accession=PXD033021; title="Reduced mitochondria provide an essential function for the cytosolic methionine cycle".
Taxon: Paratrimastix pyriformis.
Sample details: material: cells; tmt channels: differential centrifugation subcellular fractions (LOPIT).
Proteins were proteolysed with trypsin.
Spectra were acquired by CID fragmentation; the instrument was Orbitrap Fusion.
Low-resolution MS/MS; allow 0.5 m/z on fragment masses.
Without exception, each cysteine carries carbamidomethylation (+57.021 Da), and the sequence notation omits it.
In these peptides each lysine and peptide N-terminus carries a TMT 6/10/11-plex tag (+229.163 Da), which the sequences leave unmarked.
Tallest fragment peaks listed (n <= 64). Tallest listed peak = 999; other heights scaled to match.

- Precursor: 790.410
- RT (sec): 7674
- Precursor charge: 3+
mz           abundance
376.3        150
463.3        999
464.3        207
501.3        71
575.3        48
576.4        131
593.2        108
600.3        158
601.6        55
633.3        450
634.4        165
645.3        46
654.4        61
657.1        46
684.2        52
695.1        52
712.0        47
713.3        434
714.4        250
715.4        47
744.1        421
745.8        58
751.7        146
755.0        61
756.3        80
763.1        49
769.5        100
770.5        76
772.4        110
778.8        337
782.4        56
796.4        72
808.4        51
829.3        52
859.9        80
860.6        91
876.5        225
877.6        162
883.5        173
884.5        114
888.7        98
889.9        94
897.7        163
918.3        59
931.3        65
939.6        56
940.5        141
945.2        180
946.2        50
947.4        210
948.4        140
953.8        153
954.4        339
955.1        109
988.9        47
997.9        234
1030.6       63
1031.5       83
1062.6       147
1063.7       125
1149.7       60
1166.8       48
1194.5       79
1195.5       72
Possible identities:
1) GVDVIYADSW(kyn)M(ox)SYGISK	90%
Modifications: oxidation to kynurenine on W10 and oxidation on M11
Intensity explained: 66%
Bonds covered: 14 of 16
From protein: ornithine carbamoyltransferase (PAPYR_1385, A0ABQ8UXT3)
Position in protein: 219-235
Order taken from the database: G1-D3
Fragment annotation: y1 at 376.3, y2 at 463.3, y3 at 576.4, y4 at 633.3, y5 at 796.4, y6 at 883.5, y7 at 1030.6, y9++ at 654.4, y10++ at 712.0, b3 at 501.3, b4 at 600.3, b5 at 713.3, b6 at 876.5, b7 at 947.4, b8 at 1062.6, b9++ at 575.3, b11++ at 744.1, b14++ at 897.7, b15++ at 954.4, b16++ at 997.9, y9-H2O++ at 645.3, b13-H2O++ at 859.9, y2 13C at 464.3, y4 13C at 634.4, b5 13C at 714.4, b6 13C at 877.6, y6 13C at 884.5, b7 13C at 948.4, b8 13C at 1063.7